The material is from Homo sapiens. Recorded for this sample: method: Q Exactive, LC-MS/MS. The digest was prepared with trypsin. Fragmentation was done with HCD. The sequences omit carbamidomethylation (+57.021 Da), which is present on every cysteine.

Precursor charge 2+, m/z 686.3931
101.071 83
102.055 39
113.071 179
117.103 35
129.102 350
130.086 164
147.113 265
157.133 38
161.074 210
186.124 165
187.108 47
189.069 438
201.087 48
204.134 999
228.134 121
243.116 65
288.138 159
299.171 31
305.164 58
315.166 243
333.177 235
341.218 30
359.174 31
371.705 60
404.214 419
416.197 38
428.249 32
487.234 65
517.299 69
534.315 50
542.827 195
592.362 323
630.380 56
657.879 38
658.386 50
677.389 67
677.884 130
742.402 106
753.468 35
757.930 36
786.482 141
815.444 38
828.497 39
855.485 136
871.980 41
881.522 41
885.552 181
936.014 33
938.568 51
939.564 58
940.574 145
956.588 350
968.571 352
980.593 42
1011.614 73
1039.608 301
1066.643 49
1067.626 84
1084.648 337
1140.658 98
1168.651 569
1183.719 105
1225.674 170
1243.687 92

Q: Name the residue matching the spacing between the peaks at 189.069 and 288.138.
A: Spacing 99.069 -> valine (V), residue mass 99.068.

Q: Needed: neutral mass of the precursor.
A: 1370.772 Da, calculated as (m/z − 1.00728) × 2.

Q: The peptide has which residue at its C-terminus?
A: Lysine, symbol K.

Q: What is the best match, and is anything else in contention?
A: GMVQAVRLIAEGK (0.99)

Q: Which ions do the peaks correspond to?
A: 101.071 -> imm Q | 102.055 -> imm E | 129.102 -> y1-H2O | 130.086 -> y1-NH3 | 147.113 -> y1 | 161.074 -> a2 | 186.124 -> y2-H2O | 187.108 -> y2-NH3 | 189.069 -> b2 | 201.087 -> int. AE | 204.134 -> y2 | 228.134 -> int. VQ | 288.138 -> b3 | 299.171 -> int. VQA | 315.166 -> y3-H2O | 333.177 -> y3 | 359.174 -> int. MVQ | 371.705 -> b7 2+ | 404.214 -> y4 | 416.197 -> b4 | 428.249 -> b8 2+ | 487.234 -> b5 | 517.299 -> y5 | 534.315 -> y10-NH3 2+ | 542.827 -> y10 2+ | 592.362 -> y11 2+ | 630.380 -> y6 | 657.879 -> y12 2+ | 658.386 -> y12 2+ M+1 | 677.389 -> precursor-H2O 2+ | 677.884 -> precursor-NH3 2+ | 742.402 -> b7 | 786.482 -> y7 | 855.485 -> b8 | 885.552 -> y8 | 939.564 -> y9-NH3 | 940.574 -> a9 | 956.588 -> y9 | 968.571 -> b9 | 1011.614 -> a10 | 1039.608 -> b10 | 1066.643 -> y10-H2O | 1067.626 -> y10-NH3 | 1084.648 -> y10 | 1140.658 -> a11 | 1168.651 -> b11 | 1183.719 -> y11 | 1225.674 -> b12

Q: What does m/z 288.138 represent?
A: That's b3 at m/z 288.138, in other words the first 3 residues (GMV), charge 1+.

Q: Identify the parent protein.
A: Cytosolic 10-formyltetrahydrofolate dehydrogenase (ALDH1L1, O75891), residues 175 to 187.

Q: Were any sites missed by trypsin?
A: 1: after R7.

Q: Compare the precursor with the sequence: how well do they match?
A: Since the calculated m/z is 686.3925, the error works out to +0.9 ppm.